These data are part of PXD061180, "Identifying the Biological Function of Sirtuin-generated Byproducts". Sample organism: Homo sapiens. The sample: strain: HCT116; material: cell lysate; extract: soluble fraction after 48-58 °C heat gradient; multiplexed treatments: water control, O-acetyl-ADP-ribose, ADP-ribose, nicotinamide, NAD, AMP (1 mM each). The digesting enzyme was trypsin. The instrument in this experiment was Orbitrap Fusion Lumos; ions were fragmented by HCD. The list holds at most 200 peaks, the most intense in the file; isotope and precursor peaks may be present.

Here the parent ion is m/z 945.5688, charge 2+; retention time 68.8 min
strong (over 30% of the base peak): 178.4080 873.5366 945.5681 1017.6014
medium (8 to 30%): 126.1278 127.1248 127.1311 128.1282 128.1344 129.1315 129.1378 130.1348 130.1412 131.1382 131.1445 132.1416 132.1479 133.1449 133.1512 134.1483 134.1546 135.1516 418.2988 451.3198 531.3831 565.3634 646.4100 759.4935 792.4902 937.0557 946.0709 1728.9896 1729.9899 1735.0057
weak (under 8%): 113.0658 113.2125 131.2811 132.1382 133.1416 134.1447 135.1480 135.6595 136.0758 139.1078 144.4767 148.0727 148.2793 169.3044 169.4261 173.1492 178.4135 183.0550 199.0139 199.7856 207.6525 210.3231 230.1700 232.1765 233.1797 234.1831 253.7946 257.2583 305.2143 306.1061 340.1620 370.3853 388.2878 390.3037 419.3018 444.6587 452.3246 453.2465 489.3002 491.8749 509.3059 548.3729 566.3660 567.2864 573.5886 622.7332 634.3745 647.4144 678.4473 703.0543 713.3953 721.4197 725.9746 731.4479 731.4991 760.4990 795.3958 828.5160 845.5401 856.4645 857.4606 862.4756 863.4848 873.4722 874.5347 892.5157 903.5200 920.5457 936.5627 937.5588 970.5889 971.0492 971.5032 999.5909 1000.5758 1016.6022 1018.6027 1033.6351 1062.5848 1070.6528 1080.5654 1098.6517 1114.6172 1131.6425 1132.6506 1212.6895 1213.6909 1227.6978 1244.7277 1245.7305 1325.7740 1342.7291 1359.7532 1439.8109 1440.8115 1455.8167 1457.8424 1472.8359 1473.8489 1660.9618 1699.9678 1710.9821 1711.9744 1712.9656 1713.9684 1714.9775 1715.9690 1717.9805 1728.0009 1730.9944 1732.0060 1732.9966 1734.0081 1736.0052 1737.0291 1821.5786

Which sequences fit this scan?
[TMTpro]-LLDLNPQNINK[TMTpro] (0.99)

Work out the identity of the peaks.
126.1278 is reporter, 127.1248 is reporter, 127.1311 is reporter, 128.1282 is reporter, 128.1344 is reporter, 129.1315 is reporter, 129.1378 is reporter, 130.1348 is reporter, 130.1412 is reporter, 131.1382 is reporter, 131.1445 is reporter, 132.1382 is reporter, 132.1416 is reporter, 132.1479 is reporter, 133.1416 is reporter, 133.1449 is reporter, 133.1512 is reporter, 134.1447 is reporter, 134.1483 is reporter, 134.1546 is reporter, 135.1480 is reporter, 135.1516 is reporter, 305.2143 is intact tag, 340.1620 is int. NPQ, 390.3037 is a1, 418.2988 is b1, 419.3018 is b1 13C, 451.3198 is y1, 452.3246 is y1 13C, 453.2465 is int. LNPQ, 509.3059 is y6^2+, 531.3831 is b2, 565.3634 is y2, 566.3660 is y2 13C, 567.2864 is int. PQNIN, 646.4100 is b3, 647.4144 is b3 13C, 678.4473 is y3, 731.4991 is a4, 759.4935 is b4, 760.4990 is b4 13C, 792.4902 is y4, 845.5401 is a5, 873.5366 is b5, 874.5347 is b5 13C, 903.5200 is y5-NH3, 920.5457 is y5, 936.5627 is prec-H2O^2+, 937.0557 is prec-NH3^2+, 937.5588 is prec-NH3^2+ 13C, 945.5681 is prec^2+, 946.0709 is prec^2+ 13C, 970.5889 is b6, 1000.5758 is y6-NH3, 1017.6014 is y6, 1018.6027 is y6 13C, 1070.6528 is a7, 1098.6517 is b7, 1114.6172 is y7-NH3, 1131.6425 is y7, 1132.6506 is y7 13C, 1212.6895 is b8, 1213.6909 is b8 13C, 1227.6978 is y8-NH3, 1244.7277 is y8, 1245.7305 is y8 13C, 1325.7740 is b9, 1342.7291 is y9-NH3, 1359.7532 is y9, 1439.8109 is b10, 1440.8115 is b10 13C, 1455.8167 is y10-NH3, 1472.8359 is y10, 1473.8489 is y10 13C

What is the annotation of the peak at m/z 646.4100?
At m/z 646.4100: b3, corresponding to the first 3 residues (LLD), charge 1+.